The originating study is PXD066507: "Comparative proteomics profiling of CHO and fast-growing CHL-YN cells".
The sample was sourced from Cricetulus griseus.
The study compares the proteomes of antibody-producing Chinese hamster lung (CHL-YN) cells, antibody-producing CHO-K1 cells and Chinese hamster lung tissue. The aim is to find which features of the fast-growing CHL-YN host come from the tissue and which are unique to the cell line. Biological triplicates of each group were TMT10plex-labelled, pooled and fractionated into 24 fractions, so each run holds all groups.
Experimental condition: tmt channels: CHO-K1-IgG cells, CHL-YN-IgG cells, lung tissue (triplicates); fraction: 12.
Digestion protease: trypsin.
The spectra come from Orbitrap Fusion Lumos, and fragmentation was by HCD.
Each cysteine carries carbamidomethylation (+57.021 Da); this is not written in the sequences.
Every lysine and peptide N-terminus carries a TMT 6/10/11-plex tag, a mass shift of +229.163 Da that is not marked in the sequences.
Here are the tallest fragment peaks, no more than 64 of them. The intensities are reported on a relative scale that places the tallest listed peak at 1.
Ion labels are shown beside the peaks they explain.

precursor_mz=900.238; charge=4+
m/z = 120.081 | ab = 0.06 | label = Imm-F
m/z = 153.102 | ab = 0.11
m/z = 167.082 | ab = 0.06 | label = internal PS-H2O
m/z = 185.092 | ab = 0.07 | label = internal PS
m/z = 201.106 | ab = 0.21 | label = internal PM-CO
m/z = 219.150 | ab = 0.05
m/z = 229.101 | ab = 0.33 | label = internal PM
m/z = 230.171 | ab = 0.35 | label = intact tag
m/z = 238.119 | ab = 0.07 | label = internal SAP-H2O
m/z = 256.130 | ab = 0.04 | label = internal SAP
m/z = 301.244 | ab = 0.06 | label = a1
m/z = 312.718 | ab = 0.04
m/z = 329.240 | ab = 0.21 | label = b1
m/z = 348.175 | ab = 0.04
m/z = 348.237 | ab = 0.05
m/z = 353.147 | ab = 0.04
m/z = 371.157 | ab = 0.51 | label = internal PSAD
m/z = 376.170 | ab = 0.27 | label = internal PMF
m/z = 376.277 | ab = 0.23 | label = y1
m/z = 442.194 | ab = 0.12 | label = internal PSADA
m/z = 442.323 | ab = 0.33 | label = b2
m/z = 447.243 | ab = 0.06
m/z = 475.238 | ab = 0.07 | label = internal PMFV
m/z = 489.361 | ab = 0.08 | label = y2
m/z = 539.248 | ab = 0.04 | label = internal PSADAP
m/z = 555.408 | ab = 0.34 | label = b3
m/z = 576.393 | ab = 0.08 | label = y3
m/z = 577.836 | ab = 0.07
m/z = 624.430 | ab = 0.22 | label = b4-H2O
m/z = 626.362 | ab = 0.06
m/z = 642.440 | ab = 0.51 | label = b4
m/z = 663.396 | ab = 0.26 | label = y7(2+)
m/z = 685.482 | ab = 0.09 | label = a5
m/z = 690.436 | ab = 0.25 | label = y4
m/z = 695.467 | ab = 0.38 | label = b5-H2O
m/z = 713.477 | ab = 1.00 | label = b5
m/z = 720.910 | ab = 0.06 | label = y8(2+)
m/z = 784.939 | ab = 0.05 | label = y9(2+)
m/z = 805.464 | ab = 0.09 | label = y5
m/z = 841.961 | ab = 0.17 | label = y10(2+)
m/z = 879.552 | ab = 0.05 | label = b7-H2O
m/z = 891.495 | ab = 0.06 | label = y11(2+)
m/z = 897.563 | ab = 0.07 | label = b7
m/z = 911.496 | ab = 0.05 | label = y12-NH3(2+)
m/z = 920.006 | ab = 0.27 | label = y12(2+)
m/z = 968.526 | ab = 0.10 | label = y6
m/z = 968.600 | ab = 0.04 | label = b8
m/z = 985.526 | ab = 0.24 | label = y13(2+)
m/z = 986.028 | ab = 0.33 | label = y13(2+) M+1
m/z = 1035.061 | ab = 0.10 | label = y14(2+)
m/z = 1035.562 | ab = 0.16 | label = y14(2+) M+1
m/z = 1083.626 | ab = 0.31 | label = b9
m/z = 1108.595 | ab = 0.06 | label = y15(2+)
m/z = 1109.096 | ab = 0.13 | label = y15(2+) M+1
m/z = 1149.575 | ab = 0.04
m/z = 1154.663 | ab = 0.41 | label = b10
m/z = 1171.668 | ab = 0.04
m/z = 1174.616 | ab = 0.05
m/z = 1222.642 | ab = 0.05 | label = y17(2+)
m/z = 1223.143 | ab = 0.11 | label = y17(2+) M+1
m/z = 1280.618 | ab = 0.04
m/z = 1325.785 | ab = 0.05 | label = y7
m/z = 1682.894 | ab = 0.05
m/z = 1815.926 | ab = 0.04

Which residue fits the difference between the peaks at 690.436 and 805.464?
A gap of 115.028 fits aspartate (D), residue mass 115.027.

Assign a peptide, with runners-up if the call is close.
VIISAPSADAPMFVMGVNQDKYDNSLK
Probability: 0.99